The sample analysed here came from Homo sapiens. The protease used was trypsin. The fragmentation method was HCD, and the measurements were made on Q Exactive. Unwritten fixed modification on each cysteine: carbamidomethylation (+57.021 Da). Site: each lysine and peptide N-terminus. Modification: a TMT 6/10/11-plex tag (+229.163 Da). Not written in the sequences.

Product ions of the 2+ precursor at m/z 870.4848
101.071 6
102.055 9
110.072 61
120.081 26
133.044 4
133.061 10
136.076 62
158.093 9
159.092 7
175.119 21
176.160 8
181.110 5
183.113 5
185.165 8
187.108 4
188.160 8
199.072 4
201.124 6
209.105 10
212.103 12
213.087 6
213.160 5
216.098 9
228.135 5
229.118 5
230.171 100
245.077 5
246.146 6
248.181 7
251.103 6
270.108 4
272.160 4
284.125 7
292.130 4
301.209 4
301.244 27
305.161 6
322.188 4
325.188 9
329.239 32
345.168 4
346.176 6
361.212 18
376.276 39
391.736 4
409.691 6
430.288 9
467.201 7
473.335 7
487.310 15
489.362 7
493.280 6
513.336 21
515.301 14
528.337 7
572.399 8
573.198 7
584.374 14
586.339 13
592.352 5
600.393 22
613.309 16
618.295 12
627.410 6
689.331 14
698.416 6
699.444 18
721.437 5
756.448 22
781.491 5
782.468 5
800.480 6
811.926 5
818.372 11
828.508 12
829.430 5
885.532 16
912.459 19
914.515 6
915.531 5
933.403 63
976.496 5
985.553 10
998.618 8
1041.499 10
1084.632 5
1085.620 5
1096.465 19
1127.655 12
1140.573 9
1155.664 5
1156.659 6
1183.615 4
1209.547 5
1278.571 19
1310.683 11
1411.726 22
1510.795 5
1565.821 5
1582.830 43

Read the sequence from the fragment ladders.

At charge 2+, a precursor m/z of 870.4848 gives a neutral mass of 1738.955 Da.

Beginning at water plus a proton (19.018), read the y ions from the C-terminus:
y1 175.119: +156.101 = R
y2 322.188: +147.069 = F
y4 613.309: +291.121 = perhaps Q + Y (order unknown)
y(n) 912.459: +299.150 = perhaps L/I + W (order unknown)
y(n) 1041.499: +129.040 = E
y(n) 1140.573: +99.074 = V
y(n) 1310.683: +170.110 = perhaps A + V, or G + L/I (order unknown)
y(n) 1411.726: +101.043 = T
Last y ion to MH+: 328.24 = V with the terminal +229.16

Reading the b ions from the N-terminus, with a proton (1.007) as the start:
b1 329.239: +328.232 = V with the terminal +229.16
b2 430.288: +101.049 = T
b3 487.310: +57.022 = G
b4 600.393: +113.083 = L/I
b6 828.508: +228.115 = perhaps D + L/I, or E + V (order unknown)
b7 885.532: +57.024 = G
b8 998.618: +113.086 = L/I
b9 1127.655: +129.037 = E

Putting the steps together: VTGLVEGLE[291.121]FR. This is not a full sequence. Any L could be I.

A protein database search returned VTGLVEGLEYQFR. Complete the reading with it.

291.121: YQ, 291.122 by calculation
Peptide mass: 1738.946 Da (calculated).

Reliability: 99%
Fragment matches: {"y1": 175.12, "y2": 322.19, "y4": 613.31, "y7": 912.46, "y8": 1041.50, "y9": 1140.57, "y11": 1310.68, "y12": 1411.73, "b1": 329.24, "b2": 430.29, "b3": 487.31, "b4": 600.39, "b6": 828.51, "b7": 885.53, "b8": 998.62, "b9": 1127.66, "y1-NH3": 158.09, "y2-NH3": 305.16, "a1": 301.24, "a4": 572.40, "internal-TGL": 272.16, "Q immonium": 101.07, "E immonium": 102.06, "F immonium": 120.08, "Y immonium": 136.08, "cleaved tag": 230.17}